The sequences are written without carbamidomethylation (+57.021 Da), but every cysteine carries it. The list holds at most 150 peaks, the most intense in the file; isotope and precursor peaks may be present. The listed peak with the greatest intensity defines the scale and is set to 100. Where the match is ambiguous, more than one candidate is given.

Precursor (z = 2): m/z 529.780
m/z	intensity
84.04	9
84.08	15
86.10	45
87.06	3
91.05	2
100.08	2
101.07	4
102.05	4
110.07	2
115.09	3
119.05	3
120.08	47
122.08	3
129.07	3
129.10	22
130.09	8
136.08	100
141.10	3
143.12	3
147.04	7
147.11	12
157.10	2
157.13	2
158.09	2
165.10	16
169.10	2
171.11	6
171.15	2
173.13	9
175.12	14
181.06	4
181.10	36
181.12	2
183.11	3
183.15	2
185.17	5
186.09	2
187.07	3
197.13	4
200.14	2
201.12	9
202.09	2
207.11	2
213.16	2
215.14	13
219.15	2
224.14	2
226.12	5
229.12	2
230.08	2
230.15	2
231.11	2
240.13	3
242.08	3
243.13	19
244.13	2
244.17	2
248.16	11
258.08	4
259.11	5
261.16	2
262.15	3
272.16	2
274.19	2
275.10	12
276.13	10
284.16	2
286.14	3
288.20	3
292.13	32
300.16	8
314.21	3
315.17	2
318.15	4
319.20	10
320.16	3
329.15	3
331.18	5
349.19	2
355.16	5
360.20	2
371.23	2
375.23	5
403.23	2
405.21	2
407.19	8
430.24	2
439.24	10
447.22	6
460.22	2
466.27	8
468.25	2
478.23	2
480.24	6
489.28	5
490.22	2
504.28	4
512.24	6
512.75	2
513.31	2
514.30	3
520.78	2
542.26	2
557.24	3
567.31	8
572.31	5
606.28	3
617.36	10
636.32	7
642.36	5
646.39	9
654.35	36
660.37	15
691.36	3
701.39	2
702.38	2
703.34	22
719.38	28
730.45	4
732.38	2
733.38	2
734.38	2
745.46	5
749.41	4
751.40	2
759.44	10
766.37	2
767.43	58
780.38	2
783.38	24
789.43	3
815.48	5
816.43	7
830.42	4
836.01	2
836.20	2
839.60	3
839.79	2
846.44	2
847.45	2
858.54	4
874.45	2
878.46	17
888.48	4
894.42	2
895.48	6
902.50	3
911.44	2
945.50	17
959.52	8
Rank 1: YQISTFATK (prob. 99%)
Modified residues: none
Intensity explained: 47%
Bond coverage: 8 of 8
Organism: Pisum sativum
Fragment ions:
136.08: immonium Y
767.43: y7
120.08: immonium F
86.10: immonium L/I
654.35: y6
292.13: b2
129.10: y1-H2O
878.46: y8-NH3
84.08: immonium K-NH3
275.10: b2-NH3
147.11: y1
248.16: y2
319.20: y3
439.24: y8-H2O 2+
84.04: immonium Q-NH3
173.13: IS-CO internal
201.12: IS internal
567.31: y5
407.19: STFA internal
466.27: y4
130.09: y1-NH3
895.48: y8
749.41: y7-H2O
101.07: immonium Q
183.11: IS-H2O internal
320.16: TFA internal
284.16: y5 2+
230.15: y2-H2O
405.21: b3
520.78: precursor-H2O 2+

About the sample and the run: The biological material was derived from Lathyrus oleraceus. Sample details: material: chloroplast membrane fraction; extract: sucrose gradient membrane fraction, in-gel tryptic digest. For digestion, trypsin was used. Source instrument: Orbitrap Eclipse.